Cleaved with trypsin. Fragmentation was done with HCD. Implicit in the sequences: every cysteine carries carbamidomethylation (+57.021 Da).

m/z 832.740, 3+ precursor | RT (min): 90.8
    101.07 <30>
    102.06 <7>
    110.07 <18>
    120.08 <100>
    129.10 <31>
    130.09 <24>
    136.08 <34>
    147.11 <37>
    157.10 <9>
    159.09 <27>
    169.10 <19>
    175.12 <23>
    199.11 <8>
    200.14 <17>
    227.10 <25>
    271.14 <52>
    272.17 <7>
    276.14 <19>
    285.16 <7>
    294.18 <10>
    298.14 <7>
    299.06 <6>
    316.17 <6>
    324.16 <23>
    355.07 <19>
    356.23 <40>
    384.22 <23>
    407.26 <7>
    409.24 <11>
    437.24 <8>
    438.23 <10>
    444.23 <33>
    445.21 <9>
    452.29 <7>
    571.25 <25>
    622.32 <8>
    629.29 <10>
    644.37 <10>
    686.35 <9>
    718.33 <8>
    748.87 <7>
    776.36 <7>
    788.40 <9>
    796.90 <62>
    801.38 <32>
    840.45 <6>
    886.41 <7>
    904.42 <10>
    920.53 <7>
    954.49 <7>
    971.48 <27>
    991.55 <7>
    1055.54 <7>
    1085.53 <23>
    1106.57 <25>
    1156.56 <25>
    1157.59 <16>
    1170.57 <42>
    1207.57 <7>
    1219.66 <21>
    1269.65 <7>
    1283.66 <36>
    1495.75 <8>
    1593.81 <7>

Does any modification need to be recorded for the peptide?
The answer is no.

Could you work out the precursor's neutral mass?
The value is 2495.198 Da, the product of (m/z − 1.00728) and 3.

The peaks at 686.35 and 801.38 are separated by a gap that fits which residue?
Measured gap 115.03 versus residue mass 115.03: a match to aspartate (D).

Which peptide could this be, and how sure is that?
{"TSQGSPAFQPPEIANGLDTFSGFK": "very high, 99%"}

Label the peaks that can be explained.
y1 (147.11), y2 (294.18), y4 (438.23), y6 (686.35), y7 (801.38), y9 (971.48), y10 (1085.53), y11 (1156.56), y12 (1269.65), y14 (1495.75), y15 2+ (796.90), b7 (629.29), b8 (776.36), b9 (904.42), y1-H2O (129.10), y1-NH3 (130.09), y15-NH3 2+ (788.40), b9-H2O (886.41), int(NGL) (285.16), int(PAF) (316.17), int(PPE) (324.16), int(PPEI) (437.24), int(PAFQ) (444.23), int(PPEIAN) (622.32), immonium Q (101.07), immonium E (102.06), immonium F (120.08)